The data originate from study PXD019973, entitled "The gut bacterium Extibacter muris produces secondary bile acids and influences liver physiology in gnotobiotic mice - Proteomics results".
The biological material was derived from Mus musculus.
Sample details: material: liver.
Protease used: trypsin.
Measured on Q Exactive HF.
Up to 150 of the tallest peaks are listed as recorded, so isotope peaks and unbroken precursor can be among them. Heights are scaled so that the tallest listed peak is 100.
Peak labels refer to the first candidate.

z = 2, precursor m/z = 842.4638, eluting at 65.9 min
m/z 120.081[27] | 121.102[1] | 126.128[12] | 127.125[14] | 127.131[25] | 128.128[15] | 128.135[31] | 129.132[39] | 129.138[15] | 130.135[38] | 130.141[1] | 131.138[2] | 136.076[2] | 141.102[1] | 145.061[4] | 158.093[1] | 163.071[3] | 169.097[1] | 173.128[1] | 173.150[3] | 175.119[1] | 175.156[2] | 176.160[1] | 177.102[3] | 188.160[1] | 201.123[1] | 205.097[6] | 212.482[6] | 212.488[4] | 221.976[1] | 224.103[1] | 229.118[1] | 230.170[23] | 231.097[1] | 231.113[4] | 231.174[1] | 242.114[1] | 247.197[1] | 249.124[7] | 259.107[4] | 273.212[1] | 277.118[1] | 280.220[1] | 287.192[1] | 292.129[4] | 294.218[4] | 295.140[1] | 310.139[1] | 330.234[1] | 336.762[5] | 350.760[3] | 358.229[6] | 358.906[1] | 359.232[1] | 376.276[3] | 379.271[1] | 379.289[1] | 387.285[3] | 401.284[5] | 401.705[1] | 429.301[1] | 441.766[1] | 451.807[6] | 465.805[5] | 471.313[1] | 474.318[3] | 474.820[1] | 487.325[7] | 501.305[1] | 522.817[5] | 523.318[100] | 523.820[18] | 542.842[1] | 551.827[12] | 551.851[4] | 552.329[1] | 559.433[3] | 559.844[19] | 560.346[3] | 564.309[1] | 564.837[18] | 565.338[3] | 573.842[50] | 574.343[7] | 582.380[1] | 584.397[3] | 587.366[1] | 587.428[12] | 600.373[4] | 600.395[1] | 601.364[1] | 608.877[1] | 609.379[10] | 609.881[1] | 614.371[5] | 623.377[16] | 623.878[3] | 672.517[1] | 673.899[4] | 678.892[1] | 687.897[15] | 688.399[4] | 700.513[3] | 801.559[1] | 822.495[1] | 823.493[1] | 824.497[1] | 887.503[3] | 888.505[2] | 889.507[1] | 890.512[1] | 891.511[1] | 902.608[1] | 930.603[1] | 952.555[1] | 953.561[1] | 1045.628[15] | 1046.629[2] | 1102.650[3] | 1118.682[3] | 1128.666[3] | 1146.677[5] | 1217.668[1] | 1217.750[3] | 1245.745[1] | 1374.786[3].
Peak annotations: 163.071 y2 +GS, 310.139 y3 +F, 587.428 b1 +[TMT6plex]-K[TMT6plex], 700.513 b2 +I, 801.559 b3 +T, 930.603 b4 +E, 1045.628 b5 +D, 523.318 b5++, 1146.677 b6 +T, 573.842 b6++, 1245.745 b7 +V, 623.377 b7++, 1374.786 b8 +E, 687.897 b8++, 145.061 y2-H2O, 292.129 y3-H2O, 1128.666 b6-H2O, 564.837 b6-H2O++, 614.371 b7-H2O++, 678.892 b8-H2O++, 559.433 a1, 672.517 a2, 902.608 a4, 1118.682 a6, 1217.750 a7, 173.128 int(TV-CO), 177.102 int(FG-CO), 201.123 int(TV), 205.097 int(FG), 229.118 int(VE), 231.097 int(TE), 249.124 int(EF-CO), 259.107 int(EF-H2O), 277.118 int(EF), 120.081 immonium F, 230.170 whole tag, 126.128 reporter ion, 127.125 reporter ion, 127.131 reporter ion, 128.128 reporter ion, 128.135 reporter ion, 129.132 reporter ion, 129.138 reporter ion, 130.135 reporter ion, 130.141 reporter ion, 131.138 reporter ion, 231.174 whole tag isotope, 523.820 b5++ isotope, 565.338 b6-H2O++ isotope, 574.343 b6++ isotope, 623.878 b7++ isotope, 688.399 b8++ isotope, 1046.629 b5 isotope
Proposed peptide: [TMT6plex]-K[TMT6plex]ITEDTVEFGS, 99%
Modifications: a TMT 6/10/11-plex tag on the N-terminus and a TMT 6/10/11-plex tag on K1
Molecular formula: C69[13C]8H124N14[15N]2O25
Monoisotopic mass: 1682.9133 Da
Precursor mass error: -0.1 ppm
Explained intensity: 76%
Taxon: Mus musculus